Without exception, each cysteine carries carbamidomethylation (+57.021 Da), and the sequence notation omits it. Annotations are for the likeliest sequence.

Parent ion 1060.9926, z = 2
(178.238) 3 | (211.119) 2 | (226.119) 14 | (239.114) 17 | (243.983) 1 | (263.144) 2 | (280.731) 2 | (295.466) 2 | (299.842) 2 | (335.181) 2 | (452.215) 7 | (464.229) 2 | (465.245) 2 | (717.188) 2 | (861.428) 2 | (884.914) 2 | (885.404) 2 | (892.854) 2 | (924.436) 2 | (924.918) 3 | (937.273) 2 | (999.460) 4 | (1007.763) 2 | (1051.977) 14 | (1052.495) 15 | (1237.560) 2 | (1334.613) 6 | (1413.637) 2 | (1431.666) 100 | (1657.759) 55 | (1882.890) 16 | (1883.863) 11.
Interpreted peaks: 999.460 = y8+, 1237.560 = y10+, 1334.613 = y11+, 1431.666 = y12+, 1657.759 = y14+, 239.114 = b2+, 464.229 = b4+, 211.119 = a2+, 226.119 = internal PQ, 452.215 = internal PQPE
Likeliest peptide: HTPQPEPPTHSFAEEFNR
Confidence: 90%
Next best: -
Share of listed intensity explained: 69%; Protein: Eukaryotic translation initiation factor 4 gamma 3 isoform X1 (LOC113495640, A0A7E5VPR5); Location: 364-381; Species: Trichoplusia ni; Order taken from the database: H1-T2, P3-Q4, P5-E6, T9-H10, S11-R18

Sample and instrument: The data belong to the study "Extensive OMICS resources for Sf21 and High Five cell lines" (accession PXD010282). The study covers Spodoptera frugiperda and Trichoplusia ni. Sample conditions: strain: High Five; material: cells; extract: tryptic peptides, high pH reversed-phase prefractionated; method: MaxQuant Andromeda peak list, HCD FTMS. Proteolysis was carried out with trypsin. Where isotope peaks gave a fragment's charge, it was converted to its singly charged m/z.